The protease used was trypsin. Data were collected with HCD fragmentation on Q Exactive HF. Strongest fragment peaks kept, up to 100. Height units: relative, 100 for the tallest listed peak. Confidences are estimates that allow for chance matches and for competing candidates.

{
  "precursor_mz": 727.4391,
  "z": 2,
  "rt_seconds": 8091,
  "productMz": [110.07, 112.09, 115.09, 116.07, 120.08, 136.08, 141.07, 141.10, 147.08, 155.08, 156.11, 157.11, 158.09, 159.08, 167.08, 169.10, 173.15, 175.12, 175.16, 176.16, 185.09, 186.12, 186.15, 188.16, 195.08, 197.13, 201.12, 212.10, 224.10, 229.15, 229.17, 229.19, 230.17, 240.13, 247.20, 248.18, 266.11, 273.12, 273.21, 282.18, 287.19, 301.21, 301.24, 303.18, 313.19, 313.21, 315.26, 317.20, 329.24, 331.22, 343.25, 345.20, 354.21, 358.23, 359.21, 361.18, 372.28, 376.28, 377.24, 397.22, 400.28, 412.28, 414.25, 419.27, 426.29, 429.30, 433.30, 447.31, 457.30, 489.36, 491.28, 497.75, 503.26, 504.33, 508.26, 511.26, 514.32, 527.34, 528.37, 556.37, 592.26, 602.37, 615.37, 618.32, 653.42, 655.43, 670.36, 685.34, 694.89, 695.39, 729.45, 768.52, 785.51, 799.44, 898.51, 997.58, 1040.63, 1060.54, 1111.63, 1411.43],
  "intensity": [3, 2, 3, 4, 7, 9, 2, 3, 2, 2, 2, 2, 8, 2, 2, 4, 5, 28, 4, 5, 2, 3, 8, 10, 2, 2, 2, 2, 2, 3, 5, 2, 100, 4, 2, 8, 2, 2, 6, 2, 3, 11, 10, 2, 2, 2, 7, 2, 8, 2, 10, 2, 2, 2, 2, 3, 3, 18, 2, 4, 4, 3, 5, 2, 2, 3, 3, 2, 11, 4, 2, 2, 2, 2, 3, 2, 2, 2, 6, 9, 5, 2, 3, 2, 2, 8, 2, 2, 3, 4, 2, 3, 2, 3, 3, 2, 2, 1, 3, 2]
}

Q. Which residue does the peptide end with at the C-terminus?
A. Arginine, symbol R.

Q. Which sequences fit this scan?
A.
  (tmt)-LNVVISANPAAR: 0.99

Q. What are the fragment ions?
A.
112.09	immonium R-17
157.11	y1-18
158.09	y1-17
175.12	y1
230.17	cleaved tag
240.13	int PAA
273.12	int SAN
313.19	int NVV
315.26	a1
343.25	b1
397.22	y4-17
414.25	y4
429.30	a2
457.30	b2
511.26	y5-17
528.37	a3
556.37	b3
655.43	b4
768.52	b5
799.44	y8
898.51	y9
997.58	y10
1040.63	b8
1111.63	y11